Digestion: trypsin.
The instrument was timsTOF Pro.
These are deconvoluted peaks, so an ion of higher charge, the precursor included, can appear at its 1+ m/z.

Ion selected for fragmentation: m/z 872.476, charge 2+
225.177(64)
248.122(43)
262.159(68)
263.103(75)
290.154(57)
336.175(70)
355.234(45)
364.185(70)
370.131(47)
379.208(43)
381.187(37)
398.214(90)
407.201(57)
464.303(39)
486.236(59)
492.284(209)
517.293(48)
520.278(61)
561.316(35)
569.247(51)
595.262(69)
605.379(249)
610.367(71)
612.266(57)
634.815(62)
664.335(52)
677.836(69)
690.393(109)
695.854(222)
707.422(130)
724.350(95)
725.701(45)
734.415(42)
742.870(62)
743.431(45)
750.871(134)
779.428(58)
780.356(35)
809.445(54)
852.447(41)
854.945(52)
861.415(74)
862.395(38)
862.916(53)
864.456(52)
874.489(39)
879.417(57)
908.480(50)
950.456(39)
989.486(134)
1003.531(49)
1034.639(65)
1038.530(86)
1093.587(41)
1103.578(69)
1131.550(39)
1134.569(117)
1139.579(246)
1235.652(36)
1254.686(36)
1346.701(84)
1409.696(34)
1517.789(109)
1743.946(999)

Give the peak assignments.
y3 = 398.21 | y5 = 610.37 | y6 = 707.42 | y10 = 1139.58 | y13 = 1517.79 | b3 = 355.23 | b4 = 492.28 | b5 = 605.38 | b7 = 779.43 | b8 = 908.48 | b10 = 1134.57 | y3-NH3 = 381.19 | y6-NH3 = 690.39 | y13-NH3^2+ = 750.87 | p = 1743.95 | IQH internal = 379.21 | PVLHN internal = 561.32

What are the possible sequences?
{"LIQHISSEEPVLHNK": "confident"}